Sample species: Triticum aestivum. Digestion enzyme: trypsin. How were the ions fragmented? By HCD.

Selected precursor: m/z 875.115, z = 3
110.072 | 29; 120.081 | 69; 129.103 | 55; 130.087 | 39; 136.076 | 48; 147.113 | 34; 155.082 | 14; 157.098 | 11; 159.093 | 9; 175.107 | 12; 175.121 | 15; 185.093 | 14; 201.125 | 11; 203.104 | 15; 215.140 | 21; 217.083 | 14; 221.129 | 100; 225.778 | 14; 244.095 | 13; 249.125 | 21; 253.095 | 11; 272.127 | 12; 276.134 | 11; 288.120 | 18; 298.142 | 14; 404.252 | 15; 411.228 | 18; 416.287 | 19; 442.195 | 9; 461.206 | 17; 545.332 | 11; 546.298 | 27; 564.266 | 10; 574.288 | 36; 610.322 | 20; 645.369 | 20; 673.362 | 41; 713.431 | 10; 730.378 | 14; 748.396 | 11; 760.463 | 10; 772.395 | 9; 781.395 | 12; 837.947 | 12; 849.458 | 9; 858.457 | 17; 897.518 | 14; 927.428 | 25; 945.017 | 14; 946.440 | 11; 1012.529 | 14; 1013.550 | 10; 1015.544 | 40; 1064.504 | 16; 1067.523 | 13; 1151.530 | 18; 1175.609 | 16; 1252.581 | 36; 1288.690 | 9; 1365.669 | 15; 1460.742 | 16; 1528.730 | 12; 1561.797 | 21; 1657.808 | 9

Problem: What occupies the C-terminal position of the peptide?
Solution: K, that is, lysine.

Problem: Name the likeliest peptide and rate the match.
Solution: TFQDSGVTLLTGDLYDHGSLVSAVK - high

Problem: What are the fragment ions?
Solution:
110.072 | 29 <imm. H>; 120.081 | 69 <imm. F>; 129.103 | 55 <y_1-H2O>; 130.087 | 39 <y_1-NH3>; 136.076 | 48 <imm. Y>; 147.113 | 34 <y_1>; 155.082 | 14 <n/a>; 157.098 | 11 <n/a>; 159.093 | 9 <n/a>; 175.107 | 12 <n/a>; 175.121 | 15 <n/a>; 185.093 | 14 <n/a>; 201.125 | 11 <n/a>; 203.104 | 15 <n/a>; 215.140 | 21 <n/a>; 217.083 | 14 <n/a>; 221.129 | 100 <a_2>; 225.778 | 14 <n/a>; 244.095 | 13 <n/a>; 249.125 | 21 <b_2>; 253.095 | 11 <n/a>; 272.127 | 12 <n/a>; 276.134 | 11 <n/a>; 288.120 | 18 <n/a>; 298.142 | 14 <n/a>; 404.252 | 15 <y_4>; 411.228 | 18 <n/a>; 416.287 | 19 <n/a>; 442.195 | 9 <n/a>; 461.206 | 17 <n/a>; 545.332 | 11 <n/a>; 546.298 | 27 <n/a>; 564.266 | 10 <n/a>; 574.288 | 36 <n/a>; 610.322 | 20 <n/a>; 645.369 | 20 <n/a>; 673.362 | 41 <n/a>; 713.431 | 10 <n/a>; 730.378 | 14 <n/a>; 748.396 | 11 <n/a>; 760.463 | 10 <y_8>; 772.395 | 9 <y_15-H2O^2>; 781.395 | 12 <y_15^2>; 837.947 | 12 <y_16^2>; 849.458 | 9 <n/a>; 858.457 | 17 <n/a>; 897.518 | 14 <y_9>; 927.428 | 25 <n/a>; 945.017 | 14 <y_18^2>; 946.440 | 11 <n/a>; 1012.529 | 14 <y_10>; 1013.550 | 10 <n/a>; 1015.544 | 40 <n/a>; 1064.504 | 16 <n/a>; 1067.523 | 13 <n/a>; 1151.530 | 18 <n/a>; 1175.609 | 16 <y_11>; 1252.581 | 36 <n/a>; 1288.690 | 9 <y_12>; 1365.669 | 15 <n/a>; 1460.742 | 16 <y_14>; 1528.730 | 12 <n/a>; 1561.797 | 21 <y_15>; 1657.808 | 9 <n/a>

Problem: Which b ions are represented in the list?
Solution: b2.

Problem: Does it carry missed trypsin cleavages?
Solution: Zero missed sites.